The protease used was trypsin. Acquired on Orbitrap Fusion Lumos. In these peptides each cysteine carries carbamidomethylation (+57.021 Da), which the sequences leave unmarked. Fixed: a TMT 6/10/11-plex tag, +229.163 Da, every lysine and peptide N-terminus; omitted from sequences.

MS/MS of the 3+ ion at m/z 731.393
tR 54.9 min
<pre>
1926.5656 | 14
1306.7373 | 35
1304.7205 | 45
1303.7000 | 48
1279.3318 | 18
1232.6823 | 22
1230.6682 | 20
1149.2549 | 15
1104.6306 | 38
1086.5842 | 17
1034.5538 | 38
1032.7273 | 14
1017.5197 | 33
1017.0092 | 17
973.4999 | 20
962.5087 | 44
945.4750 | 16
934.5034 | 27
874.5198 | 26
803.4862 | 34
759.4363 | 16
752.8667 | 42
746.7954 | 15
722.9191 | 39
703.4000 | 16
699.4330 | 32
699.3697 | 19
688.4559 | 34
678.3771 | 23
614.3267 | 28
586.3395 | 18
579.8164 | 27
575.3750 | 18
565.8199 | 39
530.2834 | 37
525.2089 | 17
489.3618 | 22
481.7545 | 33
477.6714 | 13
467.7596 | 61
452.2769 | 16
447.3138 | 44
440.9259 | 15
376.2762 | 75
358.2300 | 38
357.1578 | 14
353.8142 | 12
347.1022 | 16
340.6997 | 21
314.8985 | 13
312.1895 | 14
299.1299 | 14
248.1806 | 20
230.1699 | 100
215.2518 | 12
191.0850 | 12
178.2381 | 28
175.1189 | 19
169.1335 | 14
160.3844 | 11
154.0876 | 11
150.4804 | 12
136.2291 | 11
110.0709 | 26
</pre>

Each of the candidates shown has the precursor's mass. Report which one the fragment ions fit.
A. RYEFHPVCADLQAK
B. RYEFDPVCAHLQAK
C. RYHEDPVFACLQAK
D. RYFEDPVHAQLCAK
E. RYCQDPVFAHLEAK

Answer: A
Ion types: b and y; matched: 14 for A, 6 for B, 5 for C, 2 for D and 3 for E.

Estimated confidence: 0.99
Fragment assignments:
* 110.07 = Imm-H
* 230.17 = cleaved tag
* 347.10 = int. CAD
* 357.16 = int. PVC
* 376.28 = y1
* 447.31 = y2
* 481.75 = b5²⁺
* 530.28 = b6²⁺
* 575.38 = y3
* 579.82 = b7²⁺
* 678.38 = b3
* 688.46 = y4
* 752.87 = b10²⁺
* 803.49 = y5
* 874.52 = y6
* 945.48 = b5-NH3
* 962.51 = b5
* 1017.52 = y7-NH3
* 1034.55 = y7
* 1230.67 = y9